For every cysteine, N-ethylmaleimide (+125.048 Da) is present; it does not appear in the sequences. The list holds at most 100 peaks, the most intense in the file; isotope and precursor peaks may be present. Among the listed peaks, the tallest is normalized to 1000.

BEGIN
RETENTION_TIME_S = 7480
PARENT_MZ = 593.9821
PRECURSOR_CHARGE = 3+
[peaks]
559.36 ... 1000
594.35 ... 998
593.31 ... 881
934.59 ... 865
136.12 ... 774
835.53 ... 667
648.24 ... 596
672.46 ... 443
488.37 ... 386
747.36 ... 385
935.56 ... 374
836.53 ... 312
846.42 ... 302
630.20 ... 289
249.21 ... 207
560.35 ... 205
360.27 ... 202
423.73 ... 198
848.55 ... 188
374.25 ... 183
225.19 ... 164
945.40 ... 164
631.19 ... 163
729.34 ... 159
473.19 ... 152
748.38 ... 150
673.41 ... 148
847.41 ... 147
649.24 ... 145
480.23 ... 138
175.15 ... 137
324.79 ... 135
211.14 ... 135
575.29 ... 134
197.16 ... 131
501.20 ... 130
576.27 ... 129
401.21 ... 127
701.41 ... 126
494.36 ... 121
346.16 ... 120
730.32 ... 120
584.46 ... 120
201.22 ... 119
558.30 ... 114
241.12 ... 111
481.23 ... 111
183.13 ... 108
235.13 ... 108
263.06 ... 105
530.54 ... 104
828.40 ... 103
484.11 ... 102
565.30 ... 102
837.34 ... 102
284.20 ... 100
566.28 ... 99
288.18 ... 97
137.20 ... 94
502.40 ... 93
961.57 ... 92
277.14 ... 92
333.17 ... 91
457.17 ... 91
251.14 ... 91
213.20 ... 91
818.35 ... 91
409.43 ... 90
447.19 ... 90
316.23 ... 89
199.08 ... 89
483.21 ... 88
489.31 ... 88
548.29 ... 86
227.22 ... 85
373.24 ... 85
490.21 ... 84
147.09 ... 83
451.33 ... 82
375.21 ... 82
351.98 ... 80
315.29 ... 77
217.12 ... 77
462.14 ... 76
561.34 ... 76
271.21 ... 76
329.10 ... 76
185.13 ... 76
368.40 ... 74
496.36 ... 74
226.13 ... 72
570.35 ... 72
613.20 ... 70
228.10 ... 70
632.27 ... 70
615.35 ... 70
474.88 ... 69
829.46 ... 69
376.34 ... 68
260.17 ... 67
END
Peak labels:
175.15 → y1 +R
288.18 → y2 +I
401.21 → y3 +L
488.37 → y4 +S
559.36 → y5 +A
672.46 → y6 +L
835.53 → y7 +Y
934.59 → y8 +V
373.24 → b3 +[+42.0106]-TND
501.20 → b4 +Q
648.24 → b5 +M[+15.9949]
747.36 → b6 +V
846.42 → b7 +V
423.73 → b7++
945.40 → b8 +V
271.21 → y2-NH3
241.12 → b2-NH3
483.21 → b4-H2O
630.20 → b5-H2O
729.34 → b6-H2O
828.40 → b7-H2O
473.19 → b8++ or a4
136.12 → imm(Y)
489.31 → y4 isotope
560.35 → y5 isotope
649.24 → b5 isotope
673.41 → y6 isotope
748.38 → b6 isotope
829.46 → b7-H2O isotope
836.53 → y7 isotope
847.41 → b7 isotope
935.56 → y8 isotope
Peptide: [+42.0106]-TNDQM[+15.9949]VVVYLASLIR [70%]

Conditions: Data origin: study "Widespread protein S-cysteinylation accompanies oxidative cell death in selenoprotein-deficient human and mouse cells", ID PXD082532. Species listed for the study: Homo sapiens and Mus musculus. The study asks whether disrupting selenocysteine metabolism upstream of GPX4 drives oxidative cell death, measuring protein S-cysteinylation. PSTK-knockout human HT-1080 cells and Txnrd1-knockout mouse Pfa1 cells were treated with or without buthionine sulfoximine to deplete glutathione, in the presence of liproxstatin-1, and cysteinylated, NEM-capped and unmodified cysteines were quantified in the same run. Sample conditions: extract: in-gel tryptic digest. Cleavage enzyme: trypsin. Note that the data were acquired on Orbitrap Fusion Lumos with HCD fragmentation. Expect fragment mass errors of up to 0.5 m/z.